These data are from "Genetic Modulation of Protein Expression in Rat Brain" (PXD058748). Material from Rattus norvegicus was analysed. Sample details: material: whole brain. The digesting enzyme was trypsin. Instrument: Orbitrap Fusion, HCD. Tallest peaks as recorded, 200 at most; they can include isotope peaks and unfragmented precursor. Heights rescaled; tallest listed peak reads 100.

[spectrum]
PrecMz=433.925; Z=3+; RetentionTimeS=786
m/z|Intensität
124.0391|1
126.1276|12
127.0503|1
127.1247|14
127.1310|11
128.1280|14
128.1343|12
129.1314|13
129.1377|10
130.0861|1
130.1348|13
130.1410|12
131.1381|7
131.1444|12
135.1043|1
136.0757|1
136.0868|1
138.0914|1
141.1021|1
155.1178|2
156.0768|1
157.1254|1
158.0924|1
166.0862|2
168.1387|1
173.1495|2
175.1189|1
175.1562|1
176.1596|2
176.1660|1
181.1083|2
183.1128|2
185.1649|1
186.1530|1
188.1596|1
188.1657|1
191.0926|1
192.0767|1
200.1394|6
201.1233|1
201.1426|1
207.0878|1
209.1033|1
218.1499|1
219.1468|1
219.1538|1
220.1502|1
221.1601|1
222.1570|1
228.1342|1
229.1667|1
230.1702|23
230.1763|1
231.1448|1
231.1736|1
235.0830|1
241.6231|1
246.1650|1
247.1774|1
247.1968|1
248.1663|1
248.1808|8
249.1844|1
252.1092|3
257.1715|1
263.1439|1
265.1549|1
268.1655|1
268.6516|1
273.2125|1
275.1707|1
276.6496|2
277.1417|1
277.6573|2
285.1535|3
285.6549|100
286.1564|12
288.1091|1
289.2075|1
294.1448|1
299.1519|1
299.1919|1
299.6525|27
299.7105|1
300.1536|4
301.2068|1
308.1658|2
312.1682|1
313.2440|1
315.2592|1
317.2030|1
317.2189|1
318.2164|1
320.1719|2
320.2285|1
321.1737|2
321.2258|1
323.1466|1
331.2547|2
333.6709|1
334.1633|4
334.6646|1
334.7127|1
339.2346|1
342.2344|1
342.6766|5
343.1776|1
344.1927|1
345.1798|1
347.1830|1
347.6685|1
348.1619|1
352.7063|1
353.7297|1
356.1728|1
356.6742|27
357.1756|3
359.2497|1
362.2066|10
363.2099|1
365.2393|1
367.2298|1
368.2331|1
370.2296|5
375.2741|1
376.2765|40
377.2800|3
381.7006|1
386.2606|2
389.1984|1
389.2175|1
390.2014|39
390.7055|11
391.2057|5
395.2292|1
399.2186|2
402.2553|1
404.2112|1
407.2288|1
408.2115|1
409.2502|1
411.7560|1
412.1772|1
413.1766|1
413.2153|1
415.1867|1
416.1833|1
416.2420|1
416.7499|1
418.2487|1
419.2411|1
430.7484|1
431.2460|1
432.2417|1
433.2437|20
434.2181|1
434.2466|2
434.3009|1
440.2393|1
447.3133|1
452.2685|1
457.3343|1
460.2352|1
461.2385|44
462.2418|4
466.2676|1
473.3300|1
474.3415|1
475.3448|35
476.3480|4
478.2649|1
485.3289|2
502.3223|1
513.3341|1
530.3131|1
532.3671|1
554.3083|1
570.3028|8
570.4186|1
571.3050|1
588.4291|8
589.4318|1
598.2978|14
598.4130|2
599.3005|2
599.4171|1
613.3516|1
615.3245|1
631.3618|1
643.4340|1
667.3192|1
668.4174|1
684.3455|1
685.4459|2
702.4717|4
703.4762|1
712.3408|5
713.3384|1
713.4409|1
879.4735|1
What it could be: {"[+229.1629]-C[+57.0215]AHNIVK[+229.1629]": 0.99}
PTMs: a TMT 6/10/11-plex tag on the N-terminus, carbamidomethylation on C1 and a TMT 6/10/11-plex tag on K7 | Molecular formula: C51[13C]8H100N14[15N]2O14S | Explained intensity: 63% | Cleavages seen: 6 of 6 | Order not shown by the fragments: none
Peak annotations:
- 376.2765: y1
- 475.3448: y2
- 588.4291: y3
- 702.4717: y4
- 390.2014: b1
- 461.2385: b2
- 598.2978: b3
- 299.6525: b3^2
- 712.3408: b4
- 356.6742: b4^2
- 413.2153: b5^2
- 359.2497: y1-NH3
- 457.3343: y2-H2O
- 570.4186: y3-H2O
- 685.4459: y4-NH3
- 411.7560: y5-NH3^2
- 347.6685: b4-H2O^2
- 348.1619: b4-NH3^2
- 404.2112: b5-H2O^2
- 362.2066: a1
- 570.3028: a3
- 684.3455: a4
- 181.1083: AH-CO internal
- 200.1394: NI-CO internal
- 209.1033: AH internal
- 228.1342: NI internal
- 252.1092: HN internal
- 323.1466: AHN internal
- 230.1702: tag ion
- 126.1276: reporter
- 127.1247: reporter
- 127.1310: reporter
- 128.1280: reporter
- 128.1343: reporter
- 129.1314: reporter
- 129.1377: reporter
- 130.1348: reporter
- 130.1410: reporter
- 131.1381: reporter
- 131.1444: reporter
- 201.1426: NI-CO internal iso1
- 231.1736: tag ion iso1
- 300.1536: b3^2 iso1
- 357.1756: b4^2 iso1
- 363.2099: a1 iso1
- 377.2800: y1 iso1
- 391.2057: b1 iso1
- 462.2418: b2 iso1
- 476.3480: y2 iso1
- 571.3050: a3 iso1
- 589.4318: y3 iso1
- 599.3005: b3 iso1
- 703.4762: y4 iso1
- 713.3384: b4 iso1